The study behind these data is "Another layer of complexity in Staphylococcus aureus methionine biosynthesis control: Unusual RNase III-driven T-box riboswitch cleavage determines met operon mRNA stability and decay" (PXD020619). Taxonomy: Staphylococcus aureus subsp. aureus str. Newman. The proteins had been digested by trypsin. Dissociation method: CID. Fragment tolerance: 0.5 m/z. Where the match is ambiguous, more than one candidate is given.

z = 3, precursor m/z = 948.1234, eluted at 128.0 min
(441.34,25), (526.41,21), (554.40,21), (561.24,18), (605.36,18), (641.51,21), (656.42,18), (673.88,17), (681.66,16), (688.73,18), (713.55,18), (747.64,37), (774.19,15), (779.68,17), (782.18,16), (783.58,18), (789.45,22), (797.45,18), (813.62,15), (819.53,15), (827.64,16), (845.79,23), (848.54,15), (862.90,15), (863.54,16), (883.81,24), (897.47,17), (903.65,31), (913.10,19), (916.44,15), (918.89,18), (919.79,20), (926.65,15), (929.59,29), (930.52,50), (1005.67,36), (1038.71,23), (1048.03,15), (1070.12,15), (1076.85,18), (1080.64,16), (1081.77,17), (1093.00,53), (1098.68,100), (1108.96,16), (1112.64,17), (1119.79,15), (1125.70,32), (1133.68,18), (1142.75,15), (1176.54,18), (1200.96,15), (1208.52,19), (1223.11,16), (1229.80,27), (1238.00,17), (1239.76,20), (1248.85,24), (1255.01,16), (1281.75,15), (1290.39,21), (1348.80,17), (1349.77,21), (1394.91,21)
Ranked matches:
- YHFSYDPEEIIVTN[Deamidated]GASEAIDTTLR, probability 0.50
- YHFSYDPEEIIVTNGASEAIDTTLR picked at isotope +1, probability 0.45
The extra dalton could be deamidation or an isotope peak.
Marked peaks (top candidate): 605.36: y5+; 789.45: y7+; 1005.67: y9+; 1076.85: y10+; 1133.68: y11+; 1248.85: y12+; 1349.77: y13+; 813.62: b6+; 1281.75: b10+; 641.51: b10++; 1394.91: b11+; 747.64: b12++; 919.79: b16++; 1119.79: b20++